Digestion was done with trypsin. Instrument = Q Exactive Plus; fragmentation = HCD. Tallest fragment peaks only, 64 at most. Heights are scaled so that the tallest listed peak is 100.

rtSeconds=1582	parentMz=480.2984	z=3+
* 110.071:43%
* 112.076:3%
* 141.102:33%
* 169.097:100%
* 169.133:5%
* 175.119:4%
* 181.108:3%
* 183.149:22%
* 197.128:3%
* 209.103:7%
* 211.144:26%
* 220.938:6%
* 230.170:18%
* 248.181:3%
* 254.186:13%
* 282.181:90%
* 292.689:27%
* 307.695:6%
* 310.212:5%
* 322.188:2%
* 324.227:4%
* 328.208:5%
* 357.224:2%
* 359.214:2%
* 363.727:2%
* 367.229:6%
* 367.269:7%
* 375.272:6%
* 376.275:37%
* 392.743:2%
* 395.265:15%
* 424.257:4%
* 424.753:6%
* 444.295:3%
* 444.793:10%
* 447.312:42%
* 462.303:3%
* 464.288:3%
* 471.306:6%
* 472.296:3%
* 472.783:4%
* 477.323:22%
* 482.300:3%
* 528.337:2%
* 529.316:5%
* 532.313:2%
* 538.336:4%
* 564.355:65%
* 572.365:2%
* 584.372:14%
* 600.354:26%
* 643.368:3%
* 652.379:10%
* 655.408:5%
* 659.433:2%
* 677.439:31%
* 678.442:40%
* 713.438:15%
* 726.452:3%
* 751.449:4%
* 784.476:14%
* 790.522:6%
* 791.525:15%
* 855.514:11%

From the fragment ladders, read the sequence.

From precursor m/z 480.2984 and charge 3+, the neutral mass comes to 1437.873 Da.

Reading the y ions from the C-terminus, with water plus a proton (19.018) as the start:
y1 376.275: +357.257 = K(+229.16)
y2 447.312: +71.037 = A
y3 584.372: +137.060 = H
y4 655.408: +71.036 = A
y5 726.452: +71.044 = A
Remainder from the last y ion to MH+: 712.43 = residues not identified by this step

b series | from N-terminus | start H+ (1.007):
b1 359.214: +358.207 = E with the terminal +229.16
b2 472.296: +113.082 = L/I
b3 529.316: +57.020 = G
b4 600.354: +71.038 = A
b5 713.438: +113.084 = L/I
b6 784.476: +71.038 = A
b7 855.514: +71.038 = A
Interval from the last b ion to the full peptide (MH+ less H2O): 565.36 = residues not identified by this step

Matched to (+229.16)-ELGAIAAHAK(+229.16), 1437.871 Da calc. The masses do not tell L from I, so that choice is not read from the ladders.

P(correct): 99%
Fragment annotation:
mz,ion
110.071,immonium H
230.170,tag ion
292.689,y3(2+)
328.208,y4(2+)
359.214,b1
363.727,y5(2+)
376.275,y1
447.312,y2
472.296,b2
529.316,b3
532.313,b9(2+)
584.372,y3
600.354,b4
655.408,y4
713.438,b5
726.452,y5
784.476,b6
855.514,b7